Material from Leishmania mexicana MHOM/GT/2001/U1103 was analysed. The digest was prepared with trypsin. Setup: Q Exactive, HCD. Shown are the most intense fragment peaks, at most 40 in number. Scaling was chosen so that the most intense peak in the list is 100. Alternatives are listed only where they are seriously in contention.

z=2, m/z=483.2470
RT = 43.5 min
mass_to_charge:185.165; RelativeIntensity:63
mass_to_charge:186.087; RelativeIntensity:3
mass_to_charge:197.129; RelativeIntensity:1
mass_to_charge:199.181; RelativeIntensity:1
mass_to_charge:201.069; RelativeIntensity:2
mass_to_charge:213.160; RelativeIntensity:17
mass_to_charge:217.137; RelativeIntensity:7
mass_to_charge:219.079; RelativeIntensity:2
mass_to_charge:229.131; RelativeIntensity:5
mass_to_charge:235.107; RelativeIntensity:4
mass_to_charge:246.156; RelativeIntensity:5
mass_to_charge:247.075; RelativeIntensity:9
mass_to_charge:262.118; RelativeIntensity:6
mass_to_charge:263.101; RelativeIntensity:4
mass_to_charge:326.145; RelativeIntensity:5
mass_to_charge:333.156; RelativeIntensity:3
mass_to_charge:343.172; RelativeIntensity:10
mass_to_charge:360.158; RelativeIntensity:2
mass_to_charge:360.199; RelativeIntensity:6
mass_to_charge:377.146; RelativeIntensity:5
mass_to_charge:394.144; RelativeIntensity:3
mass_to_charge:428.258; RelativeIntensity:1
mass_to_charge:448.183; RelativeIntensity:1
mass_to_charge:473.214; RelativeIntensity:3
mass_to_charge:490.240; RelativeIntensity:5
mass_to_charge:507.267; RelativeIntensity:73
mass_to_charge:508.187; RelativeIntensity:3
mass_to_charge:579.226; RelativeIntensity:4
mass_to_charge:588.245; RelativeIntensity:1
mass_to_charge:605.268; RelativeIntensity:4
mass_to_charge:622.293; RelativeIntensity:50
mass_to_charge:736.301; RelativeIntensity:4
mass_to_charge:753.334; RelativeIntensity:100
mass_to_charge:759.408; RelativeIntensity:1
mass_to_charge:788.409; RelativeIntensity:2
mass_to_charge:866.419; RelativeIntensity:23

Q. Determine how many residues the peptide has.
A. Length: 8 residues.

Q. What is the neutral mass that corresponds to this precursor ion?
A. 964.479 Da, where the mass equals 2 times (m/z − 1.00728).

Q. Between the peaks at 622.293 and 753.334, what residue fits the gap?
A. Delta = 131.041; match: methionine (M) (residue mass 131.040).

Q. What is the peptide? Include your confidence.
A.
#1 VLMDFNAR (very high, 99%)

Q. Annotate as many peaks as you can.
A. y2 at 246.156, y3 at 360.199, y4 at 507.267, y5 at 622.293, y6 at 753.334, y7 at 866.419, b2 at 213.160, y2-NH3 at 229.131, y3-NH3 at 343.172, y4-NH3 at 490.240, y5-NH3 at 605.268, y6-NH3 at 736.301, a2 at 185.165, int(NA) at 186.087, int(MD-CO) at 219.079, int(DF-CO) at 235.107, int(MD) at 247.075, int(FN) at 262.118, int(DF) at 263.101, int(FNA) at 333.156, int(LMD) at 360.158, int(DFN) at 377.146, int(MDF) at 394.144, int(DFNA) at 448.183, int(MDFN) at 508.187

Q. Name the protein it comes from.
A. EF-hand domain-containing protein (LMXM_15_1340, E9AQC6), residues 35 to 42.

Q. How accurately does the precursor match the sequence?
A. Calculation gives m/z 483.2473, hence an error of -0.6 ppm.

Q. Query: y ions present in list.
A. y2, y3, y4, y5, y6 and y7.

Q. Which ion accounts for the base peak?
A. At m/z 753.334: y6, corresponding to the last 6 residues (MDFNAR), charge 1+.